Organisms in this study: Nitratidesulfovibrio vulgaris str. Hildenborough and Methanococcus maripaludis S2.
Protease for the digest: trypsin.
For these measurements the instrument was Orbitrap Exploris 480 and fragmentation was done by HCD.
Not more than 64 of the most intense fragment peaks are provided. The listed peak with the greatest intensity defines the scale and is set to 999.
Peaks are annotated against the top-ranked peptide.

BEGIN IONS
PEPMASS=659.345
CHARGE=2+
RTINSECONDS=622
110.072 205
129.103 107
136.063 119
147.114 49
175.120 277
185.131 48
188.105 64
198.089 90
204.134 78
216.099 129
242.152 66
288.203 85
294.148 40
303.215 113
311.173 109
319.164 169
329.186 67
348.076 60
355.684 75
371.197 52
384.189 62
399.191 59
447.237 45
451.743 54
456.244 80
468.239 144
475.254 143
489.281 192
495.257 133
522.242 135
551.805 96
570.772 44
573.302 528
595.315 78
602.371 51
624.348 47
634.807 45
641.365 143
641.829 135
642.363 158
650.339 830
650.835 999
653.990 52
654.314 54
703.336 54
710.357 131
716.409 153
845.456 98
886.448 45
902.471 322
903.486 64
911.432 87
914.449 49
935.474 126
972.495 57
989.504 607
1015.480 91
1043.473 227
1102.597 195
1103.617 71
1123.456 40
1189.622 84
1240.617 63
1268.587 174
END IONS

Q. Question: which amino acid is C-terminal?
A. Arginine, R.

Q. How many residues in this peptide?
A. 12 residues in total.

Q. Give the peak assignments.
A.
y1 175.120
a2 188.105
b2-H2O 198.089
b2 216.099
y2 303.215
b3-H2O 311.173
b3 329.186
b4-NH3 399.191
y8 2+ 451.743
y4 489.281
y9 2+ 495.257
y10 2+ 551.805
y11 2+ 595.315
y5 602.371
precursor-H2O 2+ 650.339
precursor-NH3 2+ 650.835
y6 716.409
y7 845.456
b9 886.448
y8 902.471
y9-NH3 972.495
y9 989.504
b10 1015.480
y10 1102.597
y11 1189.622

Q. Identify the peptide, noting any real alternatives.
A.
1) QSISGENIGEKR 99%
Further peaks fit a co-eluting peptide: MRPHTGSFEPQHPVSDR, charge 3, m/z 659.99; its peaks: y5 573.302, y8 935.474, b9 1043.473, b11 1268.587